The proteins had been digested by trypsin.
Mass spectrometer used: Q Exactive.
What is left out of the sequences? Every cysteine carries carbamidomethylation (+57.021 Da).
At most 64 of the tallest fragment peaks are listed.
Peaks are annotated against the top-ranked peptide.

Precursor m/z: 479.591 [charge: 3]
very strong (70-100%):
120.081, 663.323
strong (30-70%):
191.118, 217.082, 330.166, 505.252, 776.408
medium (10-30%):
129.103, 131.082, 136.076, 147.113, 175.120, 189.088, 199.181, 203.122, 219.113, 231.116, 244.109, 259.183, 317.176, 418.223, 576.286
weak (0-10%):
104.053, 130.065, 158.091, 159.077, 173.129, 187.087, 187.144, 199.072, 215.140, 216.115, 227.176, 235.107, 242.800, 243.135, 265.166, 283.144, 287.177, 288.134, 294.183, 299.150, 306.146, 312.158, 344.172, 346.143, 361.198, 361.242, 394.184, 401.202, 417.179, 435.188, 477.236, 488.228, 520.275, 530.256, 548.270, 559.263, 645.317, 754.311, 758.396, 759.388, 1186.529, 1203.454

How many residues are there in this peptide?
Residue count: 13.

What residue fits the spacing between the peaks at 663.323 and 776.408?
A difference of 113.085 is observed; it matches leucine or isoleucine (L/I), residue mass 113.084.

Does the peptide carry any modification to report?
No modifications to list.

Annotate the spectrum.
175.12: y1; 361.20: y2; 418.22: y3; 505.25: y4; 576.29: y5; 663.32: y6; 776.41: y7; 219.11: b2; 306.15: b3; 435.19: b4; 548.27: b5; 158.09: y1-NH3; 344.17: y2-NH3; 488.23: y4-NH3; 559.26: y5-NH3; 645.32: y6-H2O; 758.40: y7-H2O; 759.39: y7-NH3; 288.13: b3-H2O; 417.18: b4-H2O; 530.26: b5-H2O; 191.12: a2; 520.28: a5; 131.08: int(SA-CO); 159.08: int(SA); 189.09: int(SE-CO); 199.07: int(SE-H2O); 199.18: int(LI-CO); 215.14: int(EL-CO); 216.12: int(GW-CO); 217.08: int(SE); 227.18: int(LI); 235.11: int(FS); 243.14: int(EL); 244.11: int(GW); 312.16: int(SEL-H2O); 330.17: int(SEL); 477.24: int(FSEL); 120.08: imm F

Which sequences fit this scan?
AFSELILSASGWR, very strong